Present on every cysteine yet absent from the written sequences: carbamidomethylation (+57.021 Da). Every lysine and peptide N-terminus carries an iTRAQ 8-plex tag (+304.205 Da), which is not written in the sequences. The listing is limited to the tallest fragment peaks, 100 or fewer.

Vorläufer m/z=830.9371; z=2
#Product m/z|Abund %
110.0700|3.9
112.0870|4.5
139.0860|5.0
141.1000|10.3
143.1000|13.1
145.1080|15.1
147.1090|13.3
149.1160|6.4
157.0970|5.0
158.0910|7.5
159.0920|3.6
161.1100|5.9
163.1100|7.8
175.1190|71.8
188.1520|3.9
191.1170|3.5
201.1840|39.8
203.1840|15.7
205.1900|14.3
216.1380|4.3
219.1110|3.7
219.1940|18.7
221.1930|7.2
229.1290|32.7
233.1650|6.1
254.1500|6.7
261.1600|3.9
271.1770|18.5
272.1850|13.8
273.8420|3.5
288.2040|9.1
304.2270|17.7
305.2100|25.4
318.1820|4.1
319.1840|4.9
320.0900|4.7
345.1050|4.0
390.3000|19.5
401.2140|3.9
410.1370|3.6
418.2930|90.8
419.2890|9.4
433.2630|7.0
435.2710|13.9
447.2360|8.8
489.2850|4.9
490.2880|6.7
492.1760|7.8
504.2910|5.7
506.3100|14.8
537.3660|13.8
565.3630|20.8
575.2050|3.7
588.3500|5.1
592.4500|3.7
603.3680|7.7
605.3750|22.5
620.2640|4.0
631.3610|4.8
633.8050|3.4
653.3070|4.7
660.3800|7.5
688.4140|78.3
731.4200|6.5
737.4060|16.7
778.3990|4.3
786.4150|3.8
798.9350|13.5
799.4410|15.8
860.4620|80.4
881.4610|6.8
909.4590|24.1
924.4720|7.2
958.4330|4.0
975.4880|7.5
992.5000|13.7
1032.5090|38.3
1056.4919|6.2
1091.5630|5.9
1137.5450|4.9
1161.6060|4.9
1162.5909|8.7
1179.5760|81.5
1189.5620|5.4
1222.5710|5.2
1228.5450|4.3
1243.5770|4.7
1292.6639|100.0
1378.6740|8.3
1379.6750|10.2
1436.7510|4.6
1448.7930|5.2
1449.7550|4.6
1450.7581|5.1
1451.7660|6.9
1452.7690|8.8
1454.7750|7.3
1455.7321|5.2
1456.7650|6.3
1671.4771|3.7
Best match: LFGDGDM(ox)VAFLR - confident, 99%
Mods: oxidation on M7 | Formula: C68[13C]7H117N18[15N]O21S | Monoisotopic mass: 1659.8597 Da | Error: -0.1 ppm | Bond coverage: 9 of 11 | Protein: YdbS-like PH domain-containing protein (PTTT1_LOCUS22544, A0A8J9X4Q9) | Protein's organism: Phaeodactylum tricornutum | Observed mass: 1659.860 Da
Explained peaks:
| m/z | ion |
|---|---|
| 418.29 | b1 |
| 1179.58 | y11-CH4SO |
| 860.46 | y8-CH4SO |
| 688.41 | y6-CH4SO |
| 175.12 | y1 |
| 1032.51 | y10-CH4SO |
| 305.21 | cleaved tag |
| 909.46 | b6 |
| 605.38 | y5 |
| 565.36 | b2 |
| 390.30 | a1 |
| 271.18 | y2-NH3 |
| 737.41 | b4 |
| 799.44 | p-CH4SO²⁺ M+1 |
| 506.31 | y4 |
| 435.27 | y3 |
| 537.37 | a2 |
| 992.50 | b7-CH4SO |
| 798.94 | p-CH4SO²⁺ |
| 288.20 | y2 |
| 975.49 | y9-CH4SO |
| 158.09 | y1-NH3 |
| 924.47 | y8 |
| 881.46 | a6 |
| 1056.49 | b7 |
| 1091.56 | b8-CH4SO |
| 588.35 | y5-NH3 |
| 489.29 | y4-NH3 |
| 1137.55 | b8-H2O |
| 1243.58 | y11 |
| 320.09 | GDM(ox) internal |
| 112.09 | Imm-R-NH3 |
| 318.18 | VAF internal |
| 345.11 | GDGD internal |

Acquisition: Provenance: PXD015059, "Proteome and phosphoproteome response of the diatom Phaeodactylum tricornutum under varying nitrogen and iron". The sample under study is from Phaeodactylum tricornutum. Sample details: material: cells. Enzymatic digestion was performed using trypsin. Data were collected on LTQ Orbitrap Velos.